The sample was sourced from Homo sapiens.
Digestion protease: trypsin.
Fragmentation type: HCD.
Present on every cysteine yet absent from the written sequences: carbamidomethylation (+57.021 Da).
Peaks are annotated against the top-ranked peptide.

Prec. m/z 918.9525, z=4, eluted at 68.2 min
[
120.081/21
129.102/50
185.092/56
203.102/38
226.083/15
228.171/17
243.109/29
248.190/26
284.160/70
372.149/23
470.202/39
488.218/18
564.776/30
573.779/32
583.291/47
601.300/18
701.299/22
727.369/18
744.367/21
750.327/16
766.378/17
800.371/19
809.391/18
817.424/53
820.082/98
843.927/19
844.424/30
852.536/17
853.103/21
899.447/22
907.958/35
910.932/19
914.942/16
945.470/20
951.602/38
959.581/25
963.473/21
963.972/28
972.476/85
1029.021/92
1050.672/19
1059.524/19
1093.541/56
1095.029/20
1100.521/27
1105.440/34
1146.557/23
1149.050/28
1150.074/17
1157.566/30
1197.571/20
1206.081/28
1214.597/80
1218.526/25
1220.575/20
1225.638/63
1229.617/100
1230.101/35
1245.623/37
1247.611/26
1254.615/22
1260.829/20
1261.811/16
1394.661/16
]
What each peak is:
y6+: 727.369
y14++: 843.927
y15++ +Q: 907.958
y16++ +E: 972.476
y17++ +I: 1029.021
y18++ +E: 1093.541
y19++ +Q: 1157.566
y20++ +N: 1214.597
b2+ +VK: 228.171
b8+: 945.470
b9+ +N: 1059.524
b10+ +S: 1146.557
b10++: 573.779
b11+ +V: 1245.623
b13++ +NQ: 744.367
y1-H2O+: 129.102
y15-NH3++: 899.447
y16-H2O++: 963.473
y16-NH3++: 963.972
y19-NH3++: 1149.050
y20-NH3++: 1206.081
b10-H2O++: 564.776
b14-NH3++: 800.371
internal NQE: 372.149
immonium F: 120.081
y14++ isotope: 844.424
Proposed sequence: VKAFQNQENSVNQEIEQFQQAIEKDKEEHGK (prob. 90%)
Modifications: none; Calculated monoisotopic mass: 3671.7816 Da; Precursor error: -0.2 ppm; Intensity explained: 43%; Bonds covered: 12 of 30; Source protein: Structural maintenance of chromosomes protein 6 (SMC6, Q96SB8); Protein positions: 417-447; Taxon: Homo sapiens; Neutral mass: 3671.781 Da; Residues the ladder does not order: V1-K2, A3-E8, F18-D25, K26-K31